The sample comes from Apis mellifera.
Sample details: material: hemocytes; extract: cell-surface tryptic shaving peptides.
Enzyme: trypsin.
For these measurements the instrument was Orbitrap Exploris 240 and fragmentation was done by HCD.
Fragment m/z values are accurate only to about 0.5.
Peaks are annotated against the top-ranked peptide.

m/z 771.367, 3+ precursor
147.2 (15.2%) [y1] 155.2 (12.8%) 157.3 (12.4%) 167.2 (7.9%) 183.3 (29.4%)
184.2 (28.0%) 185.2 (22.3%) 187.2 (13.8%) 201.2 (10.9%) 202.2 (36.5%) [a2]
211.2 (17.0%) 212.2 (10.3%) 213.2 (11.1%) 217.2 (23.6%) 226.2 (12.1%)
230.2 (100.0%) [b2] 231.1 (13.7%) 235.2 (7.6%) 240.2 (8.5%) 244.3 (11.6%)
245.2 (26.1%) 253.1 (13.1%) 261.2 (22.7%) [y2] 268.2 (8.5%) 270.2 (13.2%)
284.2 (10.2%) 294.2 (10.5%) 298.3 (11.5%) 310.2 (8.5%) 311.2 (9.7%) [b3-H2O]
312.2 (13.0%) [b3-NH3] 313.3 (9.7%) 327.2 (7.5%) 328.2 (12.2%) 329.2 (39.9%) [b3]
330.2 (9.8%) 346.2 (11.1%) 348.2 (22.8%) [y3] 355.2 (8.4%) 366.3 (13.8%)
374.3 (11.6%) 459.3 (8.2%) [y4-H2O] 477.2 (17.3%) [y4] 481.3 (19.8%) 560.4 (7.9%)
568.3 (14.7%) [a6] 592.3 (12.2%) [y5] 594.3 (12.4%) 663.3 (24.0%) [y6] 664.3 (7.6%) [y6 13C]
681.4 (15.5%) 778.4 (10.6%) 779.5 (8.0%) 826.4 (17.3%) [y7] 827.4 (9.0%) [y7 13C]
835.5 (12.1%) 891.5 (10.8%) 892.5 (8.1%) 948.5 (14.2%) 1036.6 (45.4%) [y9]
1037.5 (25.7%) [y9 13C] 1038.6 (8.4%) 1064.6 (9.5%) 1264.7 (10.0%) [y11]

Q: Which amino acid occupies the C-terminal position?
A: Lysine (K)

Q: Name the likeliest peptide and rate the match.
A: NDVGPISPMHDIPLYADESNK, almost certain, 99%